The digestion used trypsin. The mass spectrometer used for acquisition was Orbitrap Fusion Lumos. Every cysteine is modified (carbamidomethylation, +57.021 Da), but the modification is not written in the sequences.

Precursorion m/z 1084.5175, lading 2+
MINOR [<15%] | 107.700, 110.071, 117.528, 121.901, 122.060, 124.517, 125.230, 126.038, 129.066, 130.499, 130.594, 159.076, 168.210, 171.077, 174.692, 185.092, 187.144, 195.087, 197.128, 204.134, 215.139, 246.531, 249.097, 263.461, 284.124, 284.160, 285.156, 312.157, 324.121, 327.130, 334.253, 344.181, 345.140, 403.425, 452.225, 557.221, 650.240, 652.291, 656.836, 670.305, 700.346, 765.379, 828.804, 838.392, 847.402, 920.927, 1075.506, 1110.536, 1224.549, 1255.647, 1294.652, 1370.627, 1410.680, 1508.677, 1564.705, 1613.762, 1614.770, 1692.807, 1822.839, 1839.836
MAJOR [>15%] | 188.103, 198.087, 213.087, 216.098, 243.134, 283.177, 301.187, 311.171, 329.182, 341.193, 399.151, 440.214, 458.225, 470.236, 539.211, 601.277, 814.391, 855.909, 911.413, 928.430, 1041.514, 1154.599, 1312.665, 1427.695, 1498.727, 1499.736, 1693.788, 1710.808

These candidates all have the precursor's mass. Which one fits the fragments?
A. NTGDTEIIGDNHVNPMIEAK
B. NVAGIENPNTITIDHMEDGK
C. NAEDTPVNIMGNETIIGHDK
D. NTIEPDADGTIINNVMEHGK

Answer: D (NTIEPDADGTIINNVMEHGK). b and y ions matched: 2 for A, 2 for B, 0 for C and 21 for D.

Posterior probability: 0.99
What each peak is: y2 (204.134); y3 (341.193); y4 (470.236); y5 (601.277); y6 (700.346); y7 (814.391); y8 (928.430); y9 (1041.514); y10 (1154.599); y11 (1255.647); y12 (1312.665); y12^2 (656.836); y13 (1427.695); y14 (1498.727); y15 (1613.762); y16 (1710.808); y16^2 (855.909); b2 (216.098); b3 (329.182); b4 (458.225); b6 (670.305); y4-H2O (452.225); y12-H2O (1294.652); y13-NH3 (1410.680); y16-H2O (1692.807); y16-NH3 (1693.788); y16-NH3^2 (847.402); y17-NH3 (1822.839); b2-H2O (198.087); b3-H2O (311.171); b3-NH3 (312.157); b4-H2O (440.214); b6-H2O (652.291); a2 (188.103); a3 (301.187); precursor-H2O^2 (1075.506); int GT (159.076); int PD-CO (185.092); int TI-CO (187.144); int HG (195.087); int TI-H2O (197.128); int PD (213.087); int TI (215.139); int IE (243.134); int PDA (284.124); int TIE (344.181); int ADGT (345.140); int PDAD (399.151); int PDADGT (557.221); imm H (110.071); y14 13C (1499.736); y15 13C (1614.770)